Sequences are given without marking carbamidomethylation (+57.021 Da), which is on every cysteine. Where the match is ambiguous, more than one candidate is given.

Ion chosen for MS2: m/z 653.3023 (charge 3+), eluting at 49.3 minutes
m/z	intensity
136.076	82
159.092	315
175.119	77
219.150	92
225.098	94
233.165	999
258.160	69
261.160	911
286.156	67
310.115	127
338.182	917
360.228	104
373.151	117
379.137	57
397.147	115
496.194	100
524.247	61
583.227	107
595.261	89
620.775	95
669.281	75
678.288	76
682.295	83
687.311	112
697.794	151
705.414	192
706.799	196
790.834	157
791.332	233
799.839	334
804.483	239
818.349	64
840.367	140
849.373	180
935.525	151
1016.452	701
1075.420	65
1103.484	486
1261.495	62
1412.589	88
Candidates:
  LFVWGN[Deamidated]HSPTMYADYR	near certain, 99%
Modified residues: deamidation on N6
Formula: C91H124N22O25S
Monoisotopic mass: 1956.8829 Da
Share of listed intensity explained: 85%
Bond coverage: 12 of 15
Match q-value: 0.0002
Protein's organism: Cupriavidus necator
Neutral mass: 1956.885 Da
Stretches of unproven order: L1-F2, P9-T10, A13-D14
Peaks accounted for: 136.076 is imm. Y | 159.092 is imm. W | 175.119 is y1 | 225.098 is int(HS) | 233.165 is a2 | 258.160 is int(VW-CO) | 261.160 is b2 | 286.156 is int(VW) | 310.115 is int(GN[Deamidated]H) | 338.182 is y2 | 360.228 is b3 | 397.147 is int(GN[Deamidated]HS) | 496.194 is int(WGN[Deamidated]H) | 524.247 is y4 | 620.775 is y10 2+ | 669.281 is y11-H2O 2+ | 678.288 is y11 2+ | 687.311 is y5 | 697.794 is y12-H2O 2+ | 706.799 is y12 2+ | 790.834 is y13-H2O 2+ | 791.332 is y13-NH3 2+ | 799.839 is y13 2+ | 818.349 is y6 | 840.367 is y14-H2O 2+ | 849.373 is y14 2+ | 1016.452 is y8 | 1103.484 is y9 | 1412.589 is y12

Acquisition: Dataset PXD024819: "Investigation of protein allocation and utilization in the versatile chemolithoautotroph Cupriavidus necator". In terms of species, the sample is from Cupriavidus necator H16. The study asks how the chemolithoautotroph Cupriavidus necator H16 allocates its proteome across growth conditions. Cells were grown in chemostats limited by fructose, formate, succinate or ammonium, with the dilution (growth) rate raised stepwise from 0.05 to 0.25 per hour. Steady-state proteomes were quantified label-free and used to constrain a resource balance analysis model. Conditions of this sample: strain: H16 (DSM 428); genome: GCA_000009285.2; material: whole cells; setting: chemostat steady state; medium: minimal medium, ammonium limitation (fructose carbon source); dilution rate: 0.25 per hour. The digesting enzyme was trypsin. The spectra come from Q Exactive HF, and fragmentation was by HCD.